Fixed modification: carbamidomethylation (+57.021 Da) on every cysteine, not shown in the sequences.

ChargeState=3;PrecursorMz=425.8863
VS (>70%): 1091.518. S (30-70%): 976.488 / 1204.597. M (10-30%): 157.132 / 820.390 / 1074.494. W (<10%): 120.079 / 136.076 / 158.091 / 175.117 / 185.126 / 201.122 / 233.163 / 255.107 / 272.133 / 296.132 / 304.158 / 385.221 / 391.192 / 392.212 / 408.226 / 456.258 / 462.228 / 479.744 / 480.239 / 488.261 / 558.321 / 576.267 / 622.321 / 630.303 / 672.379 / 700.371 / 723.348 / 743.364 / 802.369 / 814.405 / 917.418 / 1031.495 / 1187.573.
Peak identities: {"y(1)": 175.117, "y(2)": 304.158, "y(3)": 391.192, "y(4)": 462.228, "y(5)": 576.267, "y(6)": 723.348, "y(7)": 820.390, "y(8)": 976.488, "y(9)": 1091.518, "y(10)": 1204.597, "b(2)": 185.126, "b(4)": 456.258, "b(6)": 700.371, "b(7)": 814.405, "y(1)-NH3": 158.091, "y(7)-H2O": 802.369, "y(8)-H2O^2": 479.744, "y(8)-NH3^2": 480.239, "y(9)-NH3": 1074.494, "y(10)-NH3": 1187.573, "a(2)": 157.132, "a(6)": 672.379, "internal DR": 272.133, "imm(F)": 120.079}
Possible sequences:
#1 ALDRPFNASER	very strong
Formula: C54H86N18O18
Monoisotopic mass: 1274.6367 Da
Precursor mass error: +0.3 ppm
Bond coverage: 10 of 10
Taxon: Drosophila melanogaster
Order not shown by the fragments: none

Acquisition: The sample was sourced from Drosophila melanogaster. The sample: strain: S2 cells; material: nuclear extract; extract: immunoprecipitation eluate. Proteolysis: trypsin. What were the spectra measured on? Orbitrap Fusion Lumos.